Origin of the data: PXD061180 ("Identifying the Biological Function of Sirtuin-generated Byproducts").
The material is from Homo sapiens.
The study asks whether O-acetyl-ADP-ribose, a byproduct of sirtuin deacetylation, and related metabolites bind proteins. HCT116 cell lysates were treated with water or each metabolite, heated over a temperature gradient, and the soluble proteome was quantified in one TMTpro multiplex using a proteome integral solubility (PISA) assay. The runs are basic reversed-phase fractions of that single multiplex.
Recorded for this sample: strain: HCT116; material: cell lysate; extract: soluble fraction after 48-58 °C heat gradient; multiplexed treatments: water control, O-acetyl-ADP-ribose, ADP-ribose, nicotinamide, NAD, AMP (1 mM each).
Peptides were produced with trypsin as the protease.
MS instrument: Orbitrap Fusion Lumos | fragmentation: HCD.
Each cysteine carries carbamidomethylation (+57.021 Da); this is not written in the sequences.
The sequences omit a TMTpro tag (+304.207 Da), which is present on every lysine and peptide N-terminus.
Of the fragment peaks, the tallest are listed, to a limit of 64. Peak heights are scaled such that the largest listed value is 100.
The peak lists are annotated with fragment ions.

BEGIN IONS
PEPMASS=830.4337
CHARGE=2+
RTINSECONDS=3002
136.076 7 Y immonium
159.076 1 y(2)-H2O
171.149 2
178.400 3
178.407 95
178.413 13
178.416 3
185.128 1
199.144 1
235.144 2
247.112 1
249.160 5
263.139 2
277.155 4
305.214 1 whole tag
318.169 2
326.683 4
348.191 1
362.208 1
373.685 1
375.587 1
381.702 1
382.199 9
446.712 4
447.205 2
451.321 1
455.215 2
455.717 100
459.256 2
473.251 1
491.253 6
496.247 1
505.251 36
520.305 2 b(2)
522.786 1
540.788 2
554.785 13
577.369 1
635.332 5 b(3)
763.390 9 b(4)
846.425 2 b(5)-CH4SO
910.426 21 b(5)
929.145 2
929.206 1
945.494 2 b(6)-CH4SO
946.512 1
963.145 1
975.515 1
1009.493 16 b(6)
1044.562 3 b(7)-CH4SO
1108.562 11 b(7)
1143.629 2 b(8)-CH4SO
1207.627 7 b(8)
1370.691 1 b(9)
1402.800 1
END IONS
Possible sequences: {"TNDQM[Oxidation]VVVYLAS": "99%"}
Error: +1.1 ppm
Backbone bonds with an ion: 8 of 11
Protein: 26S proteasome non-ATPase regulatory subunit 7 (PSMD7, P51665)
Precursor neutral mass: 1658.853 Da